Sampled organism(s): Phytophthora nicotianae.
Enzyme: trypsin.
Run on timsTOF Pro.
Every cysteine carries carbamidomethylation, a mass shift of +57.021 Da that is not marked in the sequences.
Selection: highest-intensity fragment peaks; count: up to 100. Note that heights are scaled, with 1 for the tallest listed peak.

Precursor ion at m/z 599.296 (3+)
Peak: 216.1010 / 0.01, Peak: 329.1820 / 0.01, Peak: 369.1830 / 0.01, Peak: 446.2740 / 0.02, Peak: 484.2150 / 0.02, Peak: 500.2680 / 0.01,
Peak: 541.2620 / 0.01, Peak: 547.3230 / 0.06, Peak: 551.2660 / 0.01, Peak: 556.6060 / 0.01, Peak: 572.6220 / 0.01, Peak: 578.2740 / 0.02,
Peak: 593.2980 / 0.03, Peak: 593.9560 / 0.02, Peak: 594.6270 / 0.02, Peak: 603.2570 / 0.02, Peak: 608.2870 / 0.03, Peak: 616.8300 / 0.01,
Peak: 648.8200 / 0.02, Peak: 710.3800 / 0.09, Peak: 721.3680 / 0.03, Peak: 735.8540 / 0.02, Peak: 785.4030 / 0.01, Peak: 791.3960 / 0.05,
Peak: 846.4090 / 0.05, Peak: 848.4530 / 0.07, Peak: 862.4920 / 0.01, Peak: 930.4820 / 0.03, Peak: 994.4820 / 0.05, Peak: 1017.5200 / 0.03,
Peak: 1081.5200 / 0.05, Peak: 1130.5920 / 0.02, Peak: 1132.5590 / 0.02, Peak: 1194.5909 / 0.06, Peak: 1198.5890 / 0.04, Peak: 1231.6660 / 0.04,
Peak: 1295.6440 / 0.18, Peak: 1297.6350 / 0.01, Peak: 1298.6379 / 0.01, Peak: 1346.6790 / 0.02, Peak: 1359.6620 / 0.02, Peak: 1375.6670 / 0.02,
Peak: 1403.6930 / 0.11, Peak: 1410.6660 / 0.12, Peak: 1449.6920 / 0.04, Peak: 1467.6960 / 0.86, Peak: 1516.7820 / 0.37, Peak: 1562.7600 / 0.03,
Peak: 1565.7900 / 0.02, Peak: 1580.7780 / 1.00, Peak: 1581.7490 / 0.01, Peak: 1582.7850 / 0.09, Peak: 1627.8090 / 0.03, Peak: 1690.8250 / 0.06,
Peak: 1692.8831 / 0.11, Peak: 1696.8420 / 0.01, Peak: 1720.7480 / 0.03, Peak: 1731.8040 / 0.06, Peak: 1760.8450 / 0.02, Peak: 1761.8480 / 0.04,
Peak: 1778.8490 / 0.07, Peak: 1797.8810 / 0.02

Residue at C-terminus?
R (arginine).

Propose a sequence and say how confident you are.
SQLGDTLSM[Oxidation]HYTGTLR [99%]

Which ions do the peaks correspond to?
mz,ion
216.1010,b2+
329.1820,b3+
369.1830,b4-NH3+
446.2740,y4+
541.2620,y9++
547.3230,y5+
593.2980,precursor-H2O+++
710.3800,y6+
846.4090,y15-NH3++
930.4820,y8-CH4SO+
994.4820,y8+
1017.5200,y9-CH4SO+
1081.5200,y9+
1194.5909,y10+
1295.6440,y11+
1346.6790,y12-CH4SO+
1403.6930,y13-CH4SO+
1410.6660,y12+
1449.6920,y13-H2O+
1467.6960,y13+
1516.7820,y14-CH4SO+
1562.7600,y14-H2O+
1580.7780,y14+
1690.8250,y15-H2O+